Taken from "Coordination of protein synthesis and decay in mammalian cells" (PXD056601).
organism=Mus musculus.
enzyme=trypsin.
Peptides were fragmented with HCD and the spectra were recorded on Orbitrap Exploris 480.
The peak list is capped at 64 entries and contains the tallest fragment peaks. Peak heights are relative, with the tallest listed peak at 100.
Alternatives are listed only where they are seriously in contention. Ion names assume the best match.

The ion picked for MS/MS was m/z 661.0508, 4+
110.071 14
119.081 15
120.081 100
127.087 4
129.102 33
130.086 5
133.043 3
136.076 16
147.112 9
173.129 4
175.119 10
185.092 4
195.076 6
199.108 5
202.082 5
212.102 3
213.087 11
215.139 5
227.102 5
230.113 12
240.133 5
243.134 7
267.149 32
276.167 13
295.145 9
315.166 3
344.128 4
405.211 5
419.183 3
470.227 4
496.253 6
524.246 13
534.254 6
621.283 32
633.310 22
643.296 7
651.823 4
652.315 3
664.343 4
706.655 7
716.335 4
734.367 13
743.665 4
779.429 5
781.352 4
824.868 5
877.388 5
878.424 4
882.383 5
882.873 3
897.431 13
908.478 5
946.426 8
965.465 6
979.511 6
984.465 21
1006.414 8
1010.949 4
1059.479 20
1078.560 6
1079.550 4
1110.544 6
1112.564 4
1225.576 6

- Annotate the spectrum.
  175.119 y1 +R, 276.167 y2 +T, 405.211 y3 +E, 534.254 y4 +E, 621.283 y5 +S, 734.367 y6 +I, 897.431 y7 +Y, 984.465 y8 +S, 1112.564 y9 +K, 824.868 y13++, 882.383 y14++ +D, 946.426 y15++ +K, 1059.479 y17++ +PE, 706.655 y17+++, 295.145 b2 +FF, 524.246 b4 +TQ, 1010.949 b16++, 267.149 a2, 496.253 a4, 199.108 internal PE-CO, 212.102 internal TQ-H2O, 227.102 internal PE, 230.113 internal TQ, 470.227 internal PEKD, 120.081 immonium F, 133.043 immonium C(cam), 136.076 immonium Y

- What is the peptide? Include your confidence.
  FFTQPEKDFC[+57.0215]NDKSYISEETR [very high]

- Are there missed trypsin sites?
  2 (after K7 and K13).